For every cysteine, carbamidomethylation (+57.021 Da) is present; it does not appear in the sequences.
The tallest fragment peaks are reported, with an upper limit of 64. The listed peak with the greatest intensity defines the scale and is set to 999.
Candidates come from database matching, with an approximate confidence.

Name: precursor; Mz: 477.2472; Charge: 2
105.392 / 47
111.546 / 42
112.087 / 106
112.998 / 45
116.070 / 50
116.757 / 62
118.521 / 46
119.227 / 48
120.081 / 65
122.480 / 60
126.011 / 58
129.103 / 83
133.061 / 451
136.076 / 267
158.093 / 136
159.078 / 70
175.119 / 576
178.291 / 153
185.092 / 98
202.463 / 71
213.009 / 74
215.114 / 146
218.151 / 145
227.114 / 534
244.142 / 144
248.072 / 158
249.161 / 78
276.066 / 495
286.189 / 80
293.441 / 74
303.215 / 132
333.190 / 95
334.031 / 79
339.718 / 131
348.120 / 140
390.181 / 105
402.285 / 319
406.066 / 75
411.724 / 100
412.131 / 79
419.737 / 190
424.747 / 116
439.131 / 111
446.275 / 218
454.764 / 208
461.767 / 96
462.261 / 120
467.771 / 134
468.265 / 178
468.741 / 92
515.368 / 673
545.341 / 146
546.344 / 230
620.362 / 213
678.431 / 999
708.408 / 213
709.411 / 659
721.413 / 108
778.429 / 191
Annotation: {"imm. R-NH3": 112.087, "imm. Y": 136.076, "y1-NH3": 158.093, "y1": 175.119, "a2": 248.072, "b2": 276.066, "y2-NH3": 286.189, "y2": 303.215, "y5++": 339.718, "y3": 402.285, "y6++": 419.737, "b3": 439.131, "parent-NH3++": 468.741, "y4": 515.368, "y5": 678.431}
Peptide: DCYLVKR
Est. probability: 0.99
Calculated monoisotopic mass: 952.4800 Da; Precursor mass error: -0.2 ppm; Matched intensity: 42%; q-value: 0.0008; Organism: Homo sapiens; Neutral mass: 952.480 Da; Order taken from the database: none

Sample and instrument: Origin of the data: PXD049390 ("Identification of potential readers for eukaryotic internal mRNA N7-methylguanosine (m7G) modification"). The origin of the sample is Homo sapiens. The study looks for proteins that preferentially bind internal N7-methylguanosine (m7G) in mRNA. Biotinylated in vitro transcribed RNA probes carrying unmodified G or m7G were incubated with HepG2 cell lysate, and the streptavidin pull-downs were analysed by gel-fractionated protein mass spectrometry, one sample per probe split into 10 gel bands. Recorded for this sample: strain: HepG2; material: cell lysate; extract: biotinylated RNA probe streptavidin pull-down; fraction: gel band 10. Proteins were proteolysed with trypsin. Instrument for these spectra: Orbitrap Fusion Lumos.